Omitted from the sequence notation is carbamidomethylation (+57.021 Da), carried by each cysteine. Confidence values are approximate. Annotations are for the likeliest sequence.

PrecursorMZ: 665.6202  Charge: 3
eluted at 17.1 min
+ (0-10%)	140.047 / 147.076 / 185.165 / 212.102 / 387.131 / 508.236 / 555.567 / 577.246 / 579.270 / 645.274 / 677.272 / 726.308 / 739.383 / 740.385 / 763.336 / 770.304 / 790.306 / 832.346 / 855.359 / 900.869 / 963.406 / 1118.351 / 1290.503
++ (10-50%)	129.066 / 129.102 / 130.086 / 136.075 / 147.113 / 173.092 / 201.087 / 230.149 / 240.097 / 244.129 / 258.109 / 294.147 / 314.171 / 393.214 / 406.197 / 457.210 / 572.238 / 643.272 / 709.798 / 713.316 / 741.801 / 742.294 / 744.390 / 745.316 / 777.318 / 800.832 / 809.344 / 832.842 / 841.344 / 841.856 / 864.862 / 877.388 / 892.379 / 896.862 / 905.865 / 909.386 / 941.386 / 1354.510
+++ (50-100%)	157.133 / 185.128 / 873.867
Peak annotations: 147.113 -> y(1) +K, 294.147 -> y(2) +M[Oxidation], 457.210 -> y(3) +Y, 572.238 -> y(4) +D, 643.272 -> y(5) +A, 790.306 -> y(6) +M[Oxidation], 677.272 -> y(10)^2, 741.801 -> y(11)^2 +E, 777.318 -> y(12)^2 +A, 841.344 -> y(13)^2 +Q, 905.865 -> y(14)^2 +E, 941.386 -> y(15)^2 +A, 185.128 -> b(2) +LA, 314.171 -> b(3) +E, 129.102 -> y(1)-H2O, 130.086 -> y(1)-NH3, 230.149 -> y(2)-CH4SO, 393.214 -> y(3)-CH4SO, 508.236 -> y(4)-CH4SO, 726.308 -> y(6)-CH4SO, 855.359 -> y(7)-CH4SO, 645.274 -> y(10)-CH4SO^2, 709.798 -> y(11)-CH4SO^2, 745.316 -> y(12)-CH4SO^2, 809.344 -> y(13)-CH4SO^2, 832.346 -> y(13)-H2O^2, 873.867 -> y(14)-CH4SO^2, 896.862 -> y(14)-H2O^2, 909.386 -> y(15)-CH4SO^2, 157.133 -> a(2), 173.092 -> int(AE-CO), 201.087 -> int(AE), 240.097 -> int(EQ-H2O), 258.109 -> int(EQ), 136.075 -> imm(Y)
Proposed sequence: LAEQAERYDEM[Oxidation]ADYM[Oxidation]K - 99%
Modified residues: oxidation on M11 and oxidation on M15 | Elemental formula: C83H127N21O32S2 | Precursor error: -0.5 ppm | Intensity explained: 72% | Bond coverage: 12 of 15

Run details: Protease: trypsin. Fragmentation mode: HCD.